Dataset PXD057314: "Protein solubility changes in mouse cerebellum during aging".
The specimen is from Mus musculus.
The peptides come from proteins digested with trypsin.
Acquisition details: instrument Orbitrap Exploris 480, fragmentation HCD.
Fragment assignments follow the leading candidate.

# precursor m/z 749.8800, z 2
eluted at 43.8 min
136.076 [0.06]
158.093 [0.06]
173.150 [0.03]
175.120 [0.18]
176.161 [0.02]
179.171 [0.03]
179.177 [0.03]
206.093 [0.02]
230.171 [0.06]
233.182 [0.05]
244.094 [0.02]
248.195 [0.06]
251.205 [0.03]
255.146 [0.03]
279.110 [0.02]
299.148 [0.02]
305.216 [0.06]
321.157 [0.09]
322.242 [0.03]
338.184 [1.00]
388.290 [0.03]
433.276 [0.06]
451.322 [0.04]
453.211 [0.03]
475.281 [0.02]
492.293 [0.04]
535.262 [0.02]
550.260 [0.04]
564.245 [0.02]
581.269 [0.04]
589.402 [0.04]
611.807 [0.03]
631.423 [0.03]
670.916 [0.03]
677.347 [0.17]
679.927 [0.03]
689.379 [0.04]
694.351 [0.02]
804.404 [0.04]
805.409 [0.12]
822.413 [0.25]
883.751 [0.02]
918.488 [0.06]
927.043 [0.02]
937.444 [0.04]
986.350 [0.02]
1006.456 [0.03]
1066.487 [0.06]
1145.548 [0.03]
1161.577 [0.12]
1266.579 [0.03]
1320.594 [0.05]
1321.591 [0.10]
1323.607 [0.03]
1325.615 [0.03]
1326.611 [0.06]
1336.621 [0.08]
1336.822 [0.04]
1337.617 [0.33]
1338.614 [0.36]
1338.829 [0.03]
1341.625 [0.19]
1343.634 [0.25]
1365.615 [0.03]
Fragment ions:
y1+ +R	175.120
y2+ +Y	338.184
y3+ +D	453.211
y4+ +Q	581.269
y5+ +L	694.351
y6+ +Q	822.413
y7+ +D	937.444
y8+ +E	1066.487
b1+ +[TMTpro]-Q	433.276
b3+ +ED	677.347
b4+ +Q	805.409
b5+ +L	918.488
b7+ +QD	1161.577
y1-NH3+	158.093
y2-NH3+	321.157
y4-NH3+	564.245
y6-H2O+	804.404
internal-DQ	244.094
imm. Y	136.076
whole tag	305.216
Plausible peptides: {"[TMTpro]-QEDQLQDYR": "confident"}
Mods: a TMTpro tag on the N-terminus
Chemical formula: C57[13C]7H100N16[15N]2O23
Calculated monoisotopic mass: 1497.7384 Da
Cleavages seen: 8 of 8
Organism: Mus musculus
Precursor neutral mass: 1497.745 Da
Stretches of unproven order: none